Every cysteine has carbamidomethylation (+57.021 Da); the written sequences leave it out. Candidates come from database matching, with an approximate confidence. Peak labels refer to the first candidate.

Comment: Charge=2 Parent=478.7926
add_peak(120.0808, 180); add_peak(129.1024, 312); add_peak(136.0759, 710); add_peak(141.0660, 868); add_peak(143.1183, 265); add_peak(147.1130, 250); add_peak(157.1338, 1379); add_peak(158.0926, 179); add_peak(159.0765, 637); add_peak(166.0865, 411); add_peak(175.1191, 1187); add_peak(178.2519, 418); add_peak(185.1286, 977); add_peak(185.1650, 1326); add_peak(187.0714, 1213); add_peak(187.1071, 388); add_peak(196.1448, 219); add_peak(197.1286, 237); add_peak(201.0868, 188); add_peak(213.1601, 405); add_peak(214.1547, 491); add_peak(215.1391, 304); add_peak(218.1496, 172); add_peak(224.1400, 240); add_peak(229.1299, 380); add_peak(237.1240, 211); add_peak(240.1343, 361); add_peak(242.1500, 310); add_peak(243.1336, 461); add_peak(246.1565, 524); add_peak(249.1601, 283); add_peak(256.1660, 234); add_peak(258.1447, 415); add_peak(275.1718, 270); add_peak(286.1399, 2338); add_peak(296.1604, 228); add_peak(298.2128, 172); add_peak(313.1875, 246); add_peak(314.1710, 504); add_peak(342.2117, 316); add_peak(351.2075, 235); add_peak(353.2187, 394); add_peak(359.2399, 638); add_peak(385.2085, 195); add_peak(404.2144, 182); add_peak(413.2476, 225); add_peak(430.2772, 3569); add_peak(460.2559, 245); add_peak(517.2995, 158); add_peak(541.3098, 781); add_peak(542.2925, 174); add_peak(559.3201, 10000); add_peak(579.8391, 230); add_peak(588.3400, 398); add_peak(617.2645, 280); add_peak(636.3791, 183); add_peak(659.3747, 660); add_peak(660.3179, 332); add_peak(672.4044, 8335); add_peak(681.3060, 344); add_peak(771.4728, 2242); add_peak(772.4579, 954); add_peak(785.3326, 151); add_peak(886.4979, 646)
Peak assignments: 157.1338 a(2), 185.1286 b(2), 772.4579 y(8), 659.3747 y(7), 258.1447 y(3)-NH3, 588.3400 y(6), 187.1071 y(2)-NH3, 129.1024 y(1)-H2O, 275.1718 y(3), 147.1130 y(1), 404.2144 y(4), 298.2128 b(3), 517.2995 y(5)
Suggested sequence: AILAALEAGK
Match confidence: good, 90%
Chemical formula: C43H77N11O13
Mass error: +0.4 ppm
Matched intensity: 13%
Residues whose order the peaks leave open: A1-I2, A8-G9
Probable co-eluting peptide: ADVIEALAR [z=2] - 175.1191 y(1), 187.0714 b(2), 246.1565 y(2), 286.1399 b(3), 359.2399 y(3), 430.2772 y(4), 559.3201 y(5), 672.4044 y(6), 771.4728 y(7), 886.4979 y(8)

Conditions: Species: Moorella thermoacetica ATCC 39073. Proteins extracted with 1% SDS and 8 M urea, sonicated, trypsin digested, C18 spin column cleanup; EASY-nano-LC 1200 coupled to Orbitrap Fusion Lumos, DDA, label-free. The sample: strain: ATCC 39073. The peptides come from proteins digested with trypsin. Tandem mass spectra were obtained on Orbitrap Fusion Lumos by means of HCD fragmentation.